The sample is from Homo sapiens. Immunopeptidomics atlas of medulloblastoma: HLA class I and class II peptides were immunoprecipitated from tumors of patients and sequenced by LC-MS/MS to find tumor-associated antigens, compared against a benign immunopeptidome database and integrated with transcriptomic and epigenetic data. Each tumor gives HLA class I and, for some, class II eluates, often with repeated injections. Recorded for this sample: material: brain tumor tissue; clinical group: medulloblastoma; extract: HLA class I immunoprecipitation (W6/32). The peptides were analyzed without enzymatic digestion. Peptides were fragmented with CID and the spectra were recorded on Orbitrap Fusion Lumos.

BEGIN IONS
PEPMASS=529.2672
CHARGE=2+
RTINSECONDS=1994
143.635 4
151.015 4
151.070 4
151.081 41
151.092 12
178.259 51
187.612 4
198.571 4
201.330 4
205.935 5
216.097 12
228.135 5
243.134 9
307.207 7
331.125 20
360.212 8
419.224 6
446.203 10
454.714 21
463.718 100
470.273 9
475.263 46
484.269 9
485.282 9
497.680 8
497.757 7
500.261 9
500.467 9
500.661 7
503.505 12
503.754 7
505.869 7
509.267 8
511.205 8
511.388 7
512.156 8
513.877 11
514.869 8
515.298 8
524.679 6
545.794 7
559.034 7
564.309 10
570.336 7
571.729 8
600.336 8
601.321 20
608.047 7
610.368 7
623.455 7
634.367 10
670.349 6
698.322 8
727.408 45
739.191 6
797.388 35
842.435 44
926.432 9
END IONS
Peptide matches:
1. SQDPNRVEL, secure
PTMs: none
Share of listed intensity explained: 40%
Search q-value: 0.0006
Organism: Homo sapiens
Precursor neutral mass: 1056.520 Da
Order not shown by the fragments: S1-Q2, P4-R6
What each peak is: 360.212 -> y3 | 727.408 -> y6 | 842.435 -> y7 | 216.097 -> b2 | 331.125 -> b3 | 698.322 -> b6 | 797.388 -> b7 | 926.432 -> b8 | 463.718 -> b8^2 | 243.134 -> y2-18 | 454.714 -> b8-18^2